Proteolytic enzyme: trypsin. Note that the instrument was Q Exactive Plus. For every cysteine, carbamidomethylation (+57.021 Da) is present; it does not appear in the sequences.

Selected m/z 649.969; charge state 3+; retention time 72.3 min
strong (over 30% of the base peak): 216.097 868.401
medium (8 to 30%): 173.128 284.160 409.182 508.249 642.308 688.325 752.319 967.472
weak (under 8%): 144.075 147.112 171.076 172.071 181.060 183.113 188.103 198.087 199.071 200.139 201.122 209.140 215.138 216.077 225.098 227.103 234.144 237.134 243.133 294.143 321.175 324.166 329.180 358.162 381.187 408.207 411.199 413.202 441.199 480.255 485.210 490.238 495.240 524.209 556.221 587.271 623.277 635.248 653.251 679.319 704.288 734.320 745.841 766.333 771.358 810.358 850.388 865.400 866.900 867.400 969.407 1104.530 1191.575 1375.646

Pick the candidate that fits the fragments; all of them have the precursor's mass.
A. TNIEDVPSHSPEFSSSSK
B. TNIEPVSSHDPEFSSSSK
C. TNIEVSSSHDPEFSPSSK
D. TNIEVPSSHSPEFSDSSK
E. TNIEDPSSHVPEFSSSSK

Final answer: E, TNIEDPSSHVPEFSSSSK. Matches (b and y ions) = 15 for A, 13 for B, 8 for C, 8 for D and 17 for E.

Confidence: 99%
Marked peaks: 147.112 (y1+), 188.103 (a2+), 198.087 (b2-H2O+), 199.071 (b2-NH3+), 209.140 (internal HV-CO), 215.138 (internal IE-CO), 216.097 (b2+), 225.098 (internal SH), 227.103 (internal PE), 234.144 (y2+), 237.134 (internal HV), 243.133 (internal IE), 321.175 (y3+), 324.166 (internal SHV), 329.180 (b3+), 358.162 (internal IED), 408.207 (y4+), 409.182 (internal PSSH), 411.199 (internal SSHV), 441.199 (b4-NH3+), 495.240 (y5+), 508.249 (internal PSSHV), 556.221 (b5-NH3+), 642.308 (y6+), 679.319 (y13-H2O++), 688.325 (y13++), 745.841 (y14++), 771.358 (y7+), 810.358 (y15++), 850.388 (y8-H2O+), 866.900 (y16++), 867.400 (y16++ isotope), 868.401 (y8+), 967.472 (y9+), 1104.530 (y10+), 1375.646 (y13+)